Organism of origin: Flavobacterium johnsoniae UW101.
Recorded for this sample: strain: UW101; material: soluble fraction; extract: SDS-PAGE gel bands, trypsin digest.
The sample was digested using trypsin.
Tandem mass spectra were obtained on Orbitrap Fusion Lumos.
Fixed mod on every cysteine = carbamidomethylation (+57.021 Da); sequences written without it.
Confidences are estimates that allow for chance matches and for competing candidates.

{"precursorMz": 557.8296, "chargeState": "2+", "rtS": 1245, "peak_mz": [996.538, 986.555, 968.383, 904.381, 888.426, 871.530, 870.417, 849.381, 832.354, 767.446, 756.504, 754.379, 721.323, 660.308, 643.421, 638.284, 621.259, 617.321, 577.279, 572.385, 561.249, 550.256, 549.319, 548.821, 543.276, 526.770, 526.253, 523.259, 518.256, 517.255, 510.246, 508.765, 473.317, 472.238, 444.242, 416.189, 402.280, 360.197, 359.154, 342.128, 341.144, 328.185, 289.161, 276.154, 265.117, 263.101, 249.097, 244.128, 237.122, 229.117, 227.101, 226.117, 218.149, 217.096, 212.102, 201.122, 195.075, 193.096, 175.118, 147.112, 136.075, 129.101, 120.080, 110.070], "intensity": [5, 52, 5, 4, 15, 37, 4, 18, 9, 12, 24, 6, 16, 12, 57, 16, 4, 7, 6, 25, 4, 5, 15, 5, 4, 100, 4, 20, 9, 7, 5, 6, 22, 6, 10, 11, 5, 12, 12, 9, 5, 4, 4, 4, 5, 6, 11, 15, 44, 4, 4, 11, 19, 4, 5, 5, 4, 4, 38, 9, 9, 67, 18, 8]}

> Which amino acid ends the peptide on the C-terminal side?
Arginine, written R.

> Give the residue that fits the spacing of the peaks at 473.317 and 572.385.
Delta = 99.068; match: valine (V) (residue mass 99.068).

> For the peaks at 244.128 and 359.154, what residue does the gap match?
Gap 115.026: aspartate (D), residue mass 115.027.

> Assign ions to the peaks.
y1 175.118, y3 402.280, y4 473.317, y5 572.385, y6 643.421, y7 756.504, y8 871.530, y9 986.555, b2 244.128, b3 359.154, b4 472.238, b5 543.276, b2-H2O 226.117, b2-NH3 227.101, b3-H2O 341.144, b3-NH3 342.128, b5-NH3 526.253, a4 444.242, precursor-H2O^2+ 548.821, precursor-NH3^2+ 549.319

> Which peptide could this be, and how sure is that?
  KDDIAVAVKR (confidence 99%)

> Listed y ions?
y1, y3, y4, y5, y6, y7, y8 and y9.

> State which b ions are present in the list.
b2, b3, b4 and b5.

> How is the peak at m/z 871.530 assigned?
Peak m/z 871.530 -> y8: the last 8 residues (DIAVAVKR), charge 1+.

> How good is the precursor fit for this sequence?
Error -5.3 ppm vs. calculated m/z 557.8326.